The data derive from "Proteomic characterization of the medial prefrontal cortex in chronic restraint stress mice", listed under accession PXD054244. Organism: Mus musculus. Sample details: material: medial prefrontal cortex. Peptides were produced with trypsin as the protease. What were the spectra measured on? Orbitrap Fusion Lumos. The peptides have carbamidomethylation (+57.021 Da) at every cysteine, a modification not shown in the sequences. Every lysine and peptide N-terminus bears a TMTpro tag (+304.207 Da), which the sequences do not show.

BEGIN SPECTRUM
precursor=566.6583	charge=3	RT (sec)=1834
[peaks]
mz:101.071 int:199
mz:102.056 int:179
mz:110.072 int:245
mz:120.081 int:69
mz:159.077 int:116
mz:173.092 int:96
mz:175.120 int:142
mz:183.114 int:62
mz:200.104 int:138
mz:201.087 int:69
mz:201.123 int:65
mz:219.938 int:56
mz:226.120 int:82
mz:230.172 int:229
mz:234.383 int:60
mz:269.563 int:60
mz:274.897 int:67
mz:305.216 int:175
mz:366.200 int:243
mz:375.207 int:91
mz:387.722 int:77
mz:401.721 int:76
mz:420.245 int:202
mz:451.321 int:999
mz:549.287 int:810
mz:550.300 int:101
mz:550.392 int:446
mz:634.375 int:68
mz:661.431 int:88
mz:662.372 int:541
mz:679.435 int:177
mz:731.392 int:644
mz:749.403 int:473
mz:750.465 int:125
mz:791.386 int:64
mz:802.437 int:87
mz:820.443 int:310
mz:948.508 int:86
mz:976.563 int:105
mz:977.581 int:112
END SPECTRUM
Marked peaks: {"451.321": "y1", "550.392": "y2", "679.435": "y3", "750.465": "y4", "420.245": "b1", "549.287": "b2", "662.372": "b3", "749.403": "b4", "820.443": "b5", "948.508": "b6", "661.431": "y3-H2O", "731.392": "b4-H2O", "802.437": "b5-H2O", "634.375": "a3", "159.077": "int(SA)", "173.092": "int(AE-CO)", "183.114": "int(LS-H2O)", "200.104": "int(AQ)", "201.087": "int(AE)", "201.123": "int(LS)", "101.071": "imm Q", "102.056": "imm E", "305.216": "cleaved tag"}
First choice: DELSAQAEVK
Certainty: 99%
Modified residues: only the fixed ones
Formula: C61[13C]14H126N14[15N]4O25
Theoretical neutral mass: 1696.9493 Da
Mass error: +2.2 ppm
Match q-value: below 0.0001
Protein match: Spectrin beta chain (Sptbn2, Q68FG2)
Order not fixed by the main ion series: none